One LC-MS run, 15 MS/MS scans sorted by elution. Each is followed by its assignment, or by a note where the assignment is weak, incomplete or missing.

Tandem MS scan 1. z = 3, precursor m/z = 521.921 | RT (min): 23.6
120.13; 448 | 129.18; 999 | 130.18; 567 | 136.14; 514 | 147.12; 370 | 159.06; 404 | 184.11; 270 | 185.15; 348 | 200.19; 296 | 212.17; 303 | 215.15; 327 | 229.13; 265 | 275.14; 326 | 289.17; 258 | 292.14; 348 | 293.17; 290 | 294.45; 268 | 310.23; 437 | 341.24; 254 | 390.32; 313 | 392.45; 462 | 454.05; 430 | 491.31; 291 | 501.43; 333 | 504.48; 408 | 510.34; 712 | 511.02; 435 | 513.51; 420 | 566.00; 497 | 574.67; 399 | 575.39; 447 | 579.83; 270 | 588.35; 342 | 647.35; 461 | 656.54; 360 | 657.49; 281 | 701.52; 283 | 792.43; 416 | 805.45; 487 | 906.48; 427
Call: NNWEITSAKEDAGK via the M+1 peak (confident)
Monoisotopic mass: 1561.7372 Da
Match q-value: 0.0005
Observed mass: 1562.741 Da (M+1 peak)
Matched peaks: y1 (147.12), y3 (275.14), y4 (390.32), y6 (647.35), y8 (805.45), y9 (906.48), y9^2 (454.05), y10^2 (510.34), y11^2 (574.67), b2 (229.13), y1-H2O (129.18), imm W (159.06)

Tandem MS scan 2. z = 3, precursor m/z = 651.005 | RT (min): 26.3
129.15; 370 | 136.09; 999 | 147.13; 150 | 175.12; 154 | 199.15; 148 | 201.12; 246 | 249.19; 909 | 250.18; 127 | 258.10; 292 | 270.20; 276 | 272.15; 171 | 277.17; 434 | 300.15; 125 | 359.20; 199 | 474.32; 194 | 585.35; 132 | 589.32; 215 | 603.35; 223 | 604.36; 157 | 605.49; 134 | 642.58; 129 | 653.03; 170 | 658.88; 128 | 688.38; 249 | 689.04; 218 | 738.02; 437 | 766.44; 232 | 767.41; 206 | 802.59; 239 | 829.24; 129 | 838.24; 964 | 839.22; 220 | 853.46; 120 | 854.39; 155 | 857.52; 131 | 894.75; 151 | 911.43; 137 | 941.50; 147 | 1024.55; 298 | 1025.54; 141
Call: YLAEVASDDE[+57.0215]KKDVIAK (doubtful) / YLAEVASDDEKKD[+57.0215]VIAK (doubtful) / YLAEVASDD[+57.0215]EKKDVIAK (doubtful) / YLAEVASD[+57.0215]DEKKDVIAK (doubtful)
The peaks do not settle the modification site.
Observed mass: 1949.993 Da
Matched peaks (best match): y1 (147.13), y11^2 (653.03), y12^2 (688.38), y13^2 (738.02), y14^2 (802.59), y15^2 (838.24), y16^2 (894.75), b2 (277.17), y1-H2O (129.15), y2-NH3 (201.12), a2 (249.19), imm Y (136.09)

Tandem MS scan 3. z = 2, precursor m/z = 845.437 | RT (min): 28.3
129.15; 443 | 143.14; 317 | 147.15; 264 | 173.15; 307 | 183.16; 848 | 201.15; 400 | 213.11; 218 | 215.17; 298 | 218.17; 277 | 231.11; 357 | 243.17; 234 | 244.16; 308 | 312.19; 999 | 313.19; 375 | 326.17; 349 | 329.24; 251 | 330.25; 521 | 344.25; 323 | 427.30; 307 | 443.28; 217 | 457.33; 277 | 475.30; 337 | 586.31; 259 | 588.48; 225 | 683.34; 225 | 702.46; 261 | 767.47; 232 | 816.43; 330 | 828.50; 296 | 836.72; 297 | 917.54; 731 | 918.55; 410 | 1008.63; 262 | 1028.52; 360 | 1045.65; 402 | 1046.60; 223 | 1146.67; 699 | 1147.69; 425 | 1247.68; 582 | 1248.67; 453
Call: VTELTTQTNNLQQ[+0.9840]AK (leaning) / VTELTTQTNNLQ[+0.9840]QAK (doubtful)
The peaks do not settle the modification site.
Observed mass: 1688.859 Da
Matched peaks (best match): y1 (147.15), y2 (218.17), y4 (475.30), y5 (588.48), y6 (702.46), y7 (816.43), y8 (917.54), y9 (1045.65), y10 (1146.67), y11 (1247.68), b2 (201.15), b3 (330.25), b4 (443.28), y1-H2O (129.15), y3-H2O (329.24), y4-H2O (457.33), b2-H2O (183.16), b3-H2O (312.19), a2 (173.15), precursor-H2O^2 (836.72), y8+i (918.55), y9+i (1046.60), y10+i (1147.69), y11+i (1248.67)

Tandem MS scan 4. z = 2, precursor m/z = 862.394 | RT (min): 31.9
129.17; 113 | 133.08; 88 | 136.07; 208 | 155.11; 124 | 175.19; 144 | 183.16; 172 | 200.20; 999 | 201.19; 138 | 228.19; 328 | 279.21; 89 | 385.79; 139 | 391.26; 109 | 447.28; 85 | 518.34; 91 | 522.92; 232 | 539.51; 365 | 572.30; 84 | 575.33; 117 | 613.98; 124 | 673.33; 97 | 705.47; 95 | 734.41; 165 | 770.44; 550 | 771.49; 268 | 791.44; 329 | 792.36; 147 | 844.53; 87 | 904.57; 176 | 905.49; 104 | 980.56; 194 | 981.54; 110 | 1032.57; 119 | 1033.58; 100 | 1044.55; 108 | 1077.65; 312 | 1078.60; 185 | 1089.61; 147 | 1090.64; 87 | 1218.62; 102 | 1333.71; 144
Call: unassigned
Observed mass: 1722.773 Da

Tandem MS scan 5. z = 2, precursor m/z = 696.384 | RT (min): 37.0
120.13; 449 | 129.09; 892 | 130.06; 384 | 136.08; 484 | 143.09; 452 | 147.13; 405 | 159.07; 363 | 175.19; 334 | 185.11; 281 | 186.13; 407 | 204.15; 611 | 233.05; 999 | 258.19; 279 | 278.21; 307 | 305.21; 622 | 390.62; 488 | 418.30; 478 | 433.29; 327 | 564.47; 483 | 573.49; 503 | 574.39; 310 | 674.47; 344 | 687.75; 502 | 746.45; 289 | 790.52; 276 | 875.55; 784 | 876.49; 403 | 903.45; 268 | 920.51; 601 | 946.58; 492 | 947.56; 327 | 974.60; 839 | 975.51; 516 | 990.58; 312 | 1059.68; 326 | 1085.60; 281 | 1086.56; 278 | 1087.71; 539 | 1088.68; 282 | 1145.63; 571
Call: [+57.0215]-IRNEFTGVLTGK (doubtful) / IRNE[+57.0215]FTGVLTGK (doubtful)
The peaks do not settle the modification site.
Observed mass: 1390.753 Da
Matched peaks (best match): y1 (147.13), y2 (204.15), y3 (305.21), y4 (418.30), y6 (574.39), b7 (875.55), b8 (974.60), b9 (1087.71), y1-H2O (129.09), y2-H2O (186.13), a1 (143.09), a6 (790.52), precursor-H2O^2 (687.75), imm F (120.13), b7+i (876.49), b8+i (975.51), b9+i (1088.68)

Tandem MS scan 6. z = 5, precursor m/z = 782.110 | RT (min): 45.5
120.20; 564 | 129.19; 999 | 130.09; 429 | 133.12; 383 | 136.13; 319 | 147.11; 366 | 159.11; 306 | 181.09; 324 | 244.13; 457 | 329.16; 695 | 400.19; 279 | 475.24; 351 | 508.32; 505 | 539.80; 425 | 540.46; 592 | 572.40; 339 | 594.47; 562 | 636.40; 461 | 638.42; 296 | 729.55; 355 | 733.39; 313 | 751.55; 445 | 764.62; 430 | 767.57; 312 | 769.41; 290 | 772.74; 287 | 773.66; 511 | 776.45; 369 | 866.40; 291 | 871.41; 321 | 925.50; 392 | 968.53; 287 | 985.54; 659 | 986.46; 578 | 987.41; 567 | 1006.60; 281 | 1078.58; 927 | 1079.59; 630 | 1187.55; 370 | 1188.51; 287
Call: EC[+57.0215]GAGPC[+57.0215]DC[+57.0215]GFDDNDHKFC[+57.0215]GWVQDPDDDKPTYK via the M+1 peak (fairly confident)
Monoisotopic mass: 3904.5134 Da
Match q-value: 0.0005
Observed mass: 3905.514 Da (M+1 peak)
Matched peaks: y1 (147.11), y4 (508.32), y5 (636.40), y6 (751.55), y7 (866.40), y9 (1078.58), y9^2 (539.80), y30^3 (1187.55), b5 (475.24), b6 (572.40), b17^2 (968.53), b20^3 (767.57), y1-H2O (129.19), b3-H2O (329.16), b4-H2O (400.19), b14-H2O^2 (769.41), imm F (120.20), imm Y (136.13), imm W (159.11), y9+i (1079.59)

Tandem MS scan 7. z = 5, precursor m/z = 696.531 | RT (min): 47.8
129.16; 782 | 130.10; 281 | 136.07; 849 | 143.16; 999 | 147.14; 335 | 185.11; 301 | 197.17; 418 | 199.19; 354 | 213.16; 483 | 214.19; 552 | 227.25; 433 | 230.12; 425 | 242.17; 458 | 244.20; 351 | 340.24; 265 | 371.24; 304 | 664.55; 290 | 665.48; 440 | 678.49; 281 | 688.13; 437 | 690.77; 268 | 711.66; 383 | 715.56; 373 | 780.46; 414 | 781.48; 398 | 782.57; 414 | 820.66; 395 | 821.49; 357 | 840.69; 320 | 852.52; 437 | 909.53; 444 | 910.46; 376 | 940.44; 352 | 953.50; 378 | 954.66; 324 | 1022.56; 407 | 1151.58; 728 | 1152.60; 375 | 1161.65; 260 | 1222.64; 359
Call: QIDNPNYKGEWVHPEIDNPDYTADDKLYK via the M+1 peak (fairly confident)
Monoisotopic mass: 3476.6161 Da
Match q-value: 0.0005
Observed mass: 3477.619 Da (M+1 peak)
Matched peaks: y1 (147.14), y7 (852.52), y8 (953.50), b2 (242.17), y1-H2O (129.16), b3-NH3 (340.24), a2 (214.19), imm Y (136.07)

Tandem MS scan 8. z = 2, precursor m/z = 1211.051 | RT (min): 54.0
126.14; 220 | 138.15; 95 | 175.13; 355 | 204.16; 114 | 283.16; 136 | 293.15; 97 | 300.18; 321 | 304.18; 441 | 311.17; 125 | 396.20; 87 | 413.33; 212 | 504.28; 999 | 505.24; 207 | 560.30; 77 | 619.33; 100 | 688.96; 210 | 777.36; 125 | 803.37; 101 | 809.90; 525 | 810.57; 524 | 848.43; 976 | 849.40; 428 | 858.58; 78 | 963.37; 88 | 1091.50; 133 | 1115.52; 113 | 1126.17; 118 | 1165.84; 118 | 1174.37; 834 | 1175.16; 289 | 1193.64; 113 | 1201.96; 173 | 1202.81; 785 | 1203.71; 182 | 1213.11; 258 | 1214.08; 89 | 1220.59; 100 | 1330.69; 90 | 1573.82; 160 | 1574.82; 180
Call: [+57.0215]-NQLFQDLEREQDASADAEER (tentative)
Observed mass: 2420.087 Da
Matched peaks: y1 (175.13), y2 (304.18), y4 (504.28), y5 (619.33), y7 (777.36), y8 (848.43), y9 (963.37), y10 (1091.50), y11 (1220.59), y12^2 (688.96), y14^2 (809.90), b2 (300.18), b3 (413.33), b4 (560.30), b6 (803.37), b10 (1330.69), b12 (1573.82), y15-H2O^2 (858.58), b2-NH3 (283.16), b3-NH3 (396.20), precursor-H2O^2 (1201.96), y4+i (505.24), y8+i (849.40), b12+i (1574.82)

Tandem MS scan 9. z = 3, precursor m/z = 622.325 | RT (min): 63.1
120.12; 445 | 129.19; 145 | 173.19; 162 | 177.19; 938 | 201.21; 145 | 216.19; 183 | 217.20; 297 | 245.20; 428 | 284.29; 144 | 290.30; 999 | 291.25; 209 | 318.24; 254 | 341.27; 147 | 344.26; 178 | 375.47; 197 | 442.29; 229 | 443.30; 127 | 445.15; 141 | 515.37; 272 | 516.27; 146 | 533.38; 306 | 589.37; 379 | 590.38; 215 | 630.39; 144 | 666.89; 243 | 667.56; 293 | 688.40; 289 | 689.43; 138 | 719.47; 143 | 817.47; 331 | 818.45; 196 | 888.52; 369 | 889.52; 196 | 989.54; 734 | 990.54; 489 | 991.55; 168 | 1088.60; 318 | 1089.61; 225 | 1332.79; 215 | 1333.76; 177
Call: [+57.0215]-FLSQPFVTAEVFTGHK (leaning)
Observed mass: 1863.953 Da
Matched peaks: y2 (284.29), y3 (341.27), y4 (442.29), y5 (589.37), y6 (688.40), y7 (817.47), y8 (888.52), y9 (989.54), y10 (1088.60), y12 (1332.79), y12^2 (666.89), b2 (318.24), b4 (533.38), b5 (630.39), y1-H2O (129.19), b4-H2O (515.37), a1 (177.19), a2 (290.30), y12^3 or y8^2 (445.15), imm F (120.12), y6+i (689.43), y7+i (818.45), y8+i (889.52), y9+i (990.54), y10+i (1089.61), y12+i (1333.76)

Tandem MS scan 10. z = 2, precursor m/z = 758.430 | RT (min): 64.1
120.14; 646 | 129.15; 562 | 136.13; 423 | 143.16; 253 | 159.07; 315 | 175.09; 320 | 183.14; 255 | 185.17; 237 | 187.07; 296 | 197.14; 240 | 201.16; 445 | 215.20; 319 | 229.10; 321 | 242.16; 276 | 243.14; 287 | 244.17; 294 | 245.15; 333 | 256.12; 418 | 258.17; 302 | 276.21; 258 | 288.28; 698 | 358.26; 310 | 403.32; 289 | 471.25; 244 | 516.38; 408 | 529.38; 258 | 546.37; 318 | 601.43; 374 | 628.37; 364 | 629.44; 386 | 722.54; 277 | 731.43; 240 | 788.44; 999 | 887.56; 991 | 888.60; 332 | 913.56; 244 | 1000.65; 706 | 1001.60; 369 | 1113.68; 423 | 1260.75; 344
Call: [+57.0215]-TPFLLVGTQVDLR (fairly confident)
Monoisotopic mass: 1514.8457 Da
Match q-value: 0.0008
Observed mass: 1514.845 Da
Matched peaks: y1 (175.09), y2 (288.28), y6 (731.43), y7 (788.44), y8 (887.56), y9 (1000.65), y10 (1113.68), y11 (1260.75), b1 (159.07), b2 (256.12), b4 (516.38), b5 (629.44), a5 (601.43), y3 or b3 (403.32), imm F (120.14), y8+i (888.60), y9+i (1001.60)

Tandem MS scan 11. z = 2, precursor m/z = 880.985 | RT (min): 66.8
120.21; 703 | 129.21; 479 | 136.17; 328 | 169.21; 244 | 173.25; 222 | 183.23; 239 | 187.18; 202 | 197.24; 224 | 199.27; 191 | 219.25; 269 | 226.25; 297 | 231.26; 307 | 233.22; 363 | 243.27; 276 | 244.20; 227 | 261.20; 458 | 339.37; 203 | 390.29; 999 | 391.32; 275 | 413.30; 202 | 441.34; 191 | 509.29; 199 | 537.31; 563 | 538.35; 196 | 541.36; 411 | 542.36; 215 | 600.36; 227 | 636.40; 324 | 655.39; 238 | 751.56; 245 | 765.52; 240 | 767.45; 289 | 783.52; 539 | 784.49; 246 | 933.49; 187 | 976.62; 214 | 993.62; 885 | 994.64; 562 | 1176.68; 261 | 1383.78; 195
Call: NKPTTLQPLPYEFVI via the M+1 peak (confident)
Monoisotopic mass: 1758.9556 Da
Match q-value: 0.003
Observed mass: 1759.955 Da (M+1 peak)
Matched peaks: y2 (231.26), y6 (767.45), b2 (243.27), b4 (441.34), b5 (542.36), b6 (655.39), b7 (783.52), b9 (993.62), b2-NH3 (226.25), b7-H2O (765.52), b9-NH3 (976.62), a4 (413.30), imm F (120.21), imm Y (136.17), b7+i (784.49), b9+i (994.64)

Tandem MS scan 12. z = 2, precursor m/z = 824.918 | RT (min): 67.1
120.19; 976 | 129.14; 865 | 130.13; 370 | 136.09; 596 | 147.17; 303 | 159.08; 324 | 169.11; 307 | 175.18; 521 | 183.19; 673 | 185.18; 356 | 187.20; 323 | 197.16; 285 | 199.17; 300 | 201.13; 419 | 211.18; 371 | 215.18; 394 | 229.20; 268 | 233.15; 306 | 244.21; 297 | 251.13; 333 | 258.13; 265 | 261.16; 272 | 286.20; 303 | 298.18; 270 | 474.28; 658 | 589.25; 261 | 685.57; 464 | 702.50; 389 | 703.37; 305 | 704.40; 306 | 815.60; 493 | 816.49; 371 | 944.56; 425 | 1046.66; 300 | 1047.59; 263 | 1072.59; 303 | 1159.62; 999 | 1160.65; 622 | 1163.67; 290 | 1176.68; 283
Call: DYPISQEIIDGLER via the M+1 peak (confident)
Monoisotopic mass: 1646.8152 Da
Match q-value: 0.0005
Observed mass: 1647.821 Da (M+1 peak)
Matched peaks: y1 (175.18), y4 (474.28), y5 (589.25), y6 (702.50), y8 (944.56), y9 (1072.59), y10 (1159.62), y12^2 (685.57), b6 (704.40), b2-H2O (261.16), a2 (251.13), imm Y (136.09), y10+i (1160.65)

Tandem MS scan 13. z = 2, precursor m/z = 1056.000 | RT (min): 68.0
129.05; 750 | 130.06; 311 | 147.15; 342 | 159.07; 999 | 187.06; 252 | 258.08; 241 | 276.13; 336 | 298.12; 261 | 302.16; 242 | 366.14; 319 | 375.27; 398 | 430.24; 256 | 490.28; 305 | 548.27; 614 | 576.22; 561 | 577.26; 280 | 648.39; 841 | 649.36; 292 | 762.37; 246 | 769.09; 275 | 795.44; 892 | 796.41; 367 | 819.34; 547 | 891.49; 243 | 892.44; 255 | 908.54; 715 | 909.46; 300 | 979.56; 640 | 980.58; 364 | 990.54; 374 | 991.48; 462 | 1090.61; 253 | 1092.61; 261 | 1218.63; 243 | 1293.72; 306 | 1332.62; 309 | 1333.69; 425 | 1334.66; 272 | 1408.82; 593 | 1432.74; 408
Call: YSDVTLVDQ[+0.9840]VVEADSQWR (tentative) / YSDVTLVDQVVEADSQ[+0.9840]WR (doubtful)
The peaks do not settle the modification site.
Observed mass: 2109.985 Da
Matched peaks (best match): y4 (576.22), y6 (762.37), y7 (891.49), y8 (990.54), y10 (1218.63), y11 (1333.69), y12 (1432.74), b3 (366.14), b5-H2O (548.27), imm W (159.07), y4+i (577.26), y11+i (1334.66)

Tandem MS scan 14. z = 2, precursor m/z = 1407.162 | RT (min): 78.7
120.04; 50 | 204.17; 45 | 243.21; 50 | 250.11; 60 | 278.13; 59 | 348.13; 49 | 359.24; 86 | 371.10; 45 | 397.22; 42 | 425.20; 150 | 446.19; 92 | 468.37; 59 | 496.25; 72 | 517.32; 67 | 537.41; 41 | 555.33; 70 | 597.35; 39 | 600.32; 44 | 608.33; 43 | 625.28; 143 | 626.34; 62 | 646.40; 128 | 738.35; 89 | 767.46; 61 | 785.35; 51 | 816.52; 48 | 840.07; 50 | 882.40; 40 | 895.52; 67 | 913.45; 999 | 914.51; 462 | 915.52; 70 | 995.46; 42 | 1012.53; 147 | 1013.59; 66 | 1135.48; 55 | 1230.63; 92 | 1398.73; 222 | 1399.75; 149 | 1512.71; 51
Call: NYFAEIEQSAFNPASMVPGIEASPDK via the M+1 peak (confident)
Monoisotopic mass: 2811.3062 Da
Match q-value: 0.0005
Observed mass: 2812.309 Da (M+1 peak)
Matched peaks: y3 (359.24), y4 (446.19), y5 (517.32), y6 (646.40), y8 (816.52), y9 (913.45), y10 (1012.53), y12 (1230.63), y14 (1398.73), y15 (1512.71), b2 (278.13), b3 (425.20), b4 (496.25), b5 (625.28), b6 (738.35), b8 (995.46), y9-H2O (895.52), b5-NH3 (608.33), b10-H2O (1135.48), a2 (250.11), a3 (397.22), a4 (468.37), a5 (597.35), imm F (120.04), b5+i (626.34), y9+i (914.51), y10+i (1013.59), y14+i (1399.75)

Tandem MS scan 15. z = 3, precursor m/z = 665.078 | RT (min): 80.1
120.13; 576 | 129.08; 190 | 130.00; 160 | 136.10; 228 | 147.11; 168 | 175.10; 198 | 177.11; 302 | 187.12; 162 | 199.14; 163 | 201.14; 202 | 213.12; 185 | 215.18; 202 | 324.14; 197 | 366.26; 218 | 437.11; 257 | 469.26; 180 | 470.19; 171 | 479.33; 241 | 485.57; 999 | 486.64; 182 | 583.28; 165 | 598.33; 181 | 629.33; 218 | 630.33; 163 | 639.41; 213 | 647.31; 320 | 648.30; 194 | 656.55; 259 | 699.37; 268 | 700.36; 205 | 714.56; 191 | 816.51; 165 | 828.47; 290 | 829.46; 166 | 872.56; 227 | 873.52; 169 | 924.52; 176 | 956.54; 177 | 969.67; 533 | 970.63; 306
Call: EKLTELPIVPPLALFLAK via the M+1 peak (leaning)
Observed mass: 1992.212 Da (M+1 peak)
Matched peaks: y1 (147.11), y8 (872.56), y8^2 (437.11), y9 (969.67), y9^2 (485.57), b6 (714.56), b8 (924.52), y1-H2O (129.08), y2-NH3 (201.14), imm F (120.13), y9+i (970.63)

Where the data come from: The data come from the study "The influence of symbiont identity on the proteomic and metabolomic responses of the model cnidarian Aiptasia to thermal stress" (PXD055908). Material from Exaiptasia diaphana was analysed. Conditions of this sample: material: host tissue fraction (symbionts removed). enzyme=trypsin. Recorded with HCD fragmentation (instrument: Orbitrap Fusion Lumos). Fragment tolerance: 0.5 m/z.